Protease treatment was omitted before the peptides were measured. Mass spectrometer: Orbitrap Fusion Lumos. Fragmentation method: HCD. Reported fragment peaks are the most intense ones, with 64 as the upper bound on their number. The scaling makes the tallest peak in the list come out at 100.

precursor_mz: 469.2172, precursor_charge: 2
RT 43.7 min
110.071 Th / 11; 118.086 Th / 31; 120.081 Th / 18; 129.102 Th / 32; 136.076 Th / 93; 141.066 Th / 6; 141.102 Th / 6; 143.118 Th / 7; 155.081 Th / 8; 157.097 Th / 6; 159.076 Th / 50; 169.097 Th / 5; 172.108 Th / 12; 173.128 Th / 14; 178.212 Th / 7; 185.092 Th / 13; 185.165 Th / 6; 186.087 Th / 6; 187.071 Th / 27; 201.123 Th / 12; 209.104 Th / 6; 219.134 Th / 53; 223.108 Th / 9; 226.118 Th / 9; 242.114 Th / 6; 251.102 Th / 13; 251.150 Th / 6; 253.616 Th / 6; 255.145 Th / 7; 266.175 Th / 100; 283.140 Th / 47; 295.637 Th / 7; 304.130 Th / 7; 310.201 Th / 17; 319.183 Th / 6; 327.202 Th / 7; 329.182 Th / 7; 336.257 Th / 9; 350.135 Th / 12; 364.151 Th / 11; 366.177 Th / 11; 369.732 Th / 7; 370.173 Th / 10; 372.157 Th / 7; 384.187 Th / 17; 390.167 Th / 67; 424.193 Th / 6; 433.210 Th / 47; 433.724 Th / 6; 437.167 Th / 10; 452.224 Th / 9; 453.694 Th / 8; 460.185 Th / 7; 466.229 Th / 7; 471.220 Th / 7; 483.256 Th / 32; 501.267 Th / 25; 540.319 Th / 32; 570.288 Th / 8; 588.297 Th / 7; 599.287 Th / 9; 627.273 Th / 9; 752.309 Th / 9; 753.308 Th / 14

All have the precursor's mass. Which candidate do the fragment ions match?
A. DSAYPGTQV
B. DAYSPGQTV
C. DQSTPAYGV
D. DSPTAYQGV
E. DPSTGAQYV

Pick B, DAYSPGQTV. Count of matched b and y ions: 3 for A, 7 for B, 1 for C, 2 for D and 1 for E.

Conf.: very strong, 98%
Fragment ions: 118.09 is y1; 136.08 is immonium Y; 159.08 is a2; 187.07 is b2; 201.12 is y2-H2O; 219.13 is y2; 242.11 is SPG internal; 283.14 is PGQ internal; 329.18 is y3-H2O; 350.14 is b3; 370.17 is SPGQ internal; 384.19 is PGQT internal; 437.17 is b4; 483.26 is y5-H2O; 501.27 is y5; 570.29 is y6-H2O; 588.30 is y6